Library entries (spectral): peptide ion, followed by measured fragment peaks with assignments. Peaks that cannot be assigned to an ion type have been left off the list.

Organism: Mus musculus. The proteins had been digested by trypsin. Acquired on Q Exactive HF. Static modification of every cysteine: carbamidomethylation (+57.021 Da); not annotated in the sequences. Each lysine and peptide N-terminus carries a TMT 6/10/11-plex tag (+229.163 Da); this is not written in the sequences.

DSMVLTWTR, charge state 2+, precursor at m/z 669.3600
- peak 112.087 / 67 <imm(R-NH3)>
- peak 158.093 / 112 <y1-NH3>
- peak 159.092 / 368 <imm(W)>
- peak 175.119 / 370 <y1>
- peak 219.080 / 55 <int(SM)>
- peak 230.171 / 999 <intact tag>
- peak 259.141 / 103 <y2-NH3>
- peak 260.140 / 43 <int(TW-CO)>
- peak 276.167 / 43 <y2>
- peak 288.135 / 72 <int(TW)>
- peak 318.149 / 46 <int(SMV)>
- peak 345.197 / 149 <b1>
- peak 404.234 / 51 <a2>
- peak 432.230 / 129 <b2>
- peak 445.219 / 51 <y3-NH3>
- peak 462.247 / 43 <y3>
- peak 535.276 / 110 <a3>
- peak 563.270 / 340 <b3>
- peak 634.346 / 83 <a4>
- peak 662.339 / 421 <b4>
- peak 676.379 / 44 <y5>
- peak 775.424 / 225 <b5>
- peak 858.462 / 104 <b6-H2O>
- peak 876.472 / 80 <b6>
- peak 993.521 / 175 <y8>
Confidence in the match: near certain

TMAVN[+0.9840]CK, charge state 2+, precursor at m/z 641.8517
- peak 133.043 / 29 <imm(C(cam))>
- peak 230.171 / 999 <intact tag>
- peak 303.223 / 139 <a1>
- peak 331.218 / 293 <b1>
- peak 376.276 / 245 <y1>
- peak 434.264 / 73 <a2>
- peak 444.249 / 37 <b2-H2O>
- peak 462.259 / 226 <b2>
- peak 505.301 / 80 <a3>
- peak 533.297 / 285 <b3>
- peak 536.308 / 427 <y2>
- peak 604.369 / 38 <a4>
- peak 632.366 / 95 <b4>
- peak 651.334 / 171 <y3>
- peak 747.392 / 214 <b5>
- peak 750.403 / 73 <y4>
- peak 821.440 / 65 <y5>
- peak 907.424 / 23 <b6>
- peak 952.480 / 57 <y6>
Confidence in the match: near certain

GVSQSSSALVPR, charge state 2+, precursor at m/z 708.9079
- peak 112.087 / 136 <imm(R-NH3)>
- peak 158.093 / 197 <y1-NH3>
- peak 175.119 / 581 <y1>
- peak 216.098 / 47 <int(SQ)>
- peak 230.171 / 892 <intact tag>
- peak 255.146 / 675 <y2-NH3>
- peak 259.197 / 160 <a1>
- peak 272.173 / 778 <y2>
- peak 287.192 / 580 <b1>
- peak 358.266 / 467 <a2>
- peak 371.241 / 106 <y3>
- peak 386.261 / 385 <b2>
- peak 473.293 / 185 <b3>
- peak 484.326 / 77 <y4>
- peak 555.362 / 82 <y5>
- peak 573.356 / 121 <a4>
- peak 601.352 / 387 <b4>
- peak 642.396 / 94 <y6>
- peak 670.375 / 78 <b5-H2O>
- peak 688.386 / 248 <b5>
- peak 699.898 / 89 <p-H2O^2>
- peak 700.390 / 81 <p-NH3^2>
- peak 729.429 / 168 <y7>
- peak 747.422 / 74 <a6>
- peak 757.405 / 88 <b6-H2O>
- peak 775.416 / 186 <b6>
- peak 816.457 / 245 <y8>
- peak 834.453 / 113 <a7>
- peak 844.437 / 266 <b7-H2O>
- peak 862.448 / 489 <b7>
- peak 905.494 / 228 <a8>
- peak 915.474 / 227 <b8-H2O>
- peak 933.487 / 999 <b8>
- peak 944.519 / 80 <y9>
- peak 1018.574 / 150 <a9>
- peak 1031.552 / 396 <y10>
- peak 1046.572 / 469 <b9>
- peak 1130.623 / 88 <y11>
- peak 1145.635 / 94 <b10>
Confidence in the match: near certain

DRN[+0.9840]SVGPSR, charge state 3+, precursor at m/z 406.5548
- peak 112.088 / 285 <imm(R-NH3)>
- peak 155.082 / 142 <int(GP)>
- peak 157.098 / 80 <int(VG)>
- peak 157.108 / 35 <y1-H2O>
- peak 158.093 / 177 <y1-NH3>
- peak 159.113 / 141 <int(SV-CO)>
- peak 167.082 / 33 <int(PS-H2O)>
- peak 175.119 / 494 <y1>
- peak 185.092 / 42 <int(PS)>
- peak 187.108 / 34 <int(SV)>
- peak 230.170 / 339 <intact tag>
- peak 242.114 / 79 <int(GPS)>
- peak 251.153 / 771 <b2^2>
- peak 272.137 / 72 <int(RN[+0.9840])>
- peak 308.667 / 999 <b3^2>
- peak 342.178 / 221 <y3-NH3>
- peak 345.198 / 365 <b1>
- peak 359.206 / 90 <y3>
- peak 399.199 / 345 <y4-NH3>
- peak 416.226 / 343 <y4>
- peak 430.228 / 80 <b6^2>
- peak 484.273 / 81 <b2-NH3>
- peak 515.294 / 94 <y5>
- peak 584.316 / 47 <y6-H2O>
- peak 585.305 / 34 <y6-NH3>
- peak 599.302 / 78 <b3-NH3>
- peak 602.327 / 926 <y6>
- peak 686.333 / 68 <b4-NH3>
Confidence in the match: near certain

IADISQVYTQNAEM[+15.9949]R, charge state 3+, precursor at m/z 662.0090
- peak 101.072 / 160 <imm(Q)>
- peak 102.056 / 38 <imm(E)>
- peak 136.076 / 380 <imm(Y)>
- peak 158.093 / 63 <y1-NH3>
- peak 175.119 / 193 <y1>
- peak 186.088 / 33 <int(NA)>
- peak 198.088 / 29 <int(SQ-H2O)>
- peak 216.098 / 55 <int(SQ)>
- peak 230.171 / 492 <intact tag>
- peak 258.157 / 143 <y2-CH4SO>
- peak 265.119 / 28 <int(YT)>
- peak 315.260 / 70 <a1>
- peak 322.157 / 34 <y2>
- peak 343.255 / 127 <b1>
- peak 387.200 / 32 <y3-CH4SO>
- peak 414.293 / 103 <b2>
- peak 458.237 / 55 <y4-CH4SO>
- peak 522.235 / 29 <y4>
- peak 529.320 / 999 <b3>
- peak 555.254 / 33 <y9-H2O^2>
- peak 572.280 / 121 <y5-CH4SO>
- peak 636.279 / 53 <y5>
- peak 642.405 / 269 <b4>
- peak 700.340 / 103 <y6-CH4SO>
- peak 711.426 / 223 <b5-H2O>
- peak 729.437 / 174 <b5>
- peak 801.387 / 217 <y7-CH4SO>
- peak 829.502 / 86 <a6>
- peak 839.486 / 96 <b6-H2O>
- peak 857.495 / 245 <b6>
- peak 865.384 / 45 <y7>
- peak 956.564 / 45 <b7>
- peak 964.451 / 220 <y8-CH4SO>
- peak 1063.517 / 60 <y9-CH4SO>
Confidence in the match: near certain